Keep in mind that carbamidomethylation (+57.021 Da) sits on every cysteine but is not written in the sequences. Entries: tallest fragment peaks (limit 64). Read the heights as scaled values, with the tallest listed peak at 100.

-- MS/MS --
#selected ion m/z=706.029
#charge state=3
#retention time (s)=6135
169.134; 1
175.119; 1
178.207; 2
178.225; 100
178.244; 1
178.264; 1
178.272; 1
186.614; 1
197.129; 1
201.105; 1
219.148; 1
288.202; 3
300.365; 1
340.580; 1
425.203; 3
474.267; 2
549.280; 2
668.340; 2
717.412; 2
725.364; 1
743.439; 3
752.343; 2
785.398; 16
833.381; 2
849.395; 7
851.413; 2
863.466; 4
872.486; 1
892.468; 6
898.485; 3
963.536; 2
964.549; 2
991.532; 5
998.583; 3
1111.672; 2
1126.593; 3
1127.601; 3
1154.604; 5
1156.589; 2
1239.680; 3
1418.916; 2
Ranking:
- TYRQPVFVYIPM(+15.99)MGELR (prob. 55%)
- TYRQPVFVYIPMM(+15.99)GELR (prob. 40%)
Localization is not certain.
Observed mass: 2115.065 Da
Fragment ions for the leading candidate: y1 = 175.12; y2 = 288.20; y7(2+) = 425.20; y4 = 474.27; b4 = 549.28; y6 = 752.34; y7-CH4SO = 785.40; y7 = 849.40; b7 = 892.47; y8-CH4SO = 898.49; a8 = 963.54; b8 = 991.53; b9 = 1154.60

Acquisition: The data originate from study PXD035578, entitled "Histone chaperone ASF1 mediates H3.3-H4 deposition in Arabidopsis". organism=Arabidopsis thaliana. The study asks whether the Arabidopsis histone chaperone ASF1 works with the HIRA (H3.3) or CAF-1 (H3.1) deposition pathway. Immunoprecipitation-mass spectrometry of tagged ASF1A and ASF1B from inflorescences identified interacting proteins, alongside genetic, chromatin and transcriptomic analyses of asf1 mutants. Enzyme used for proteolysis: trypsin. Precursors were fragmented using HCD.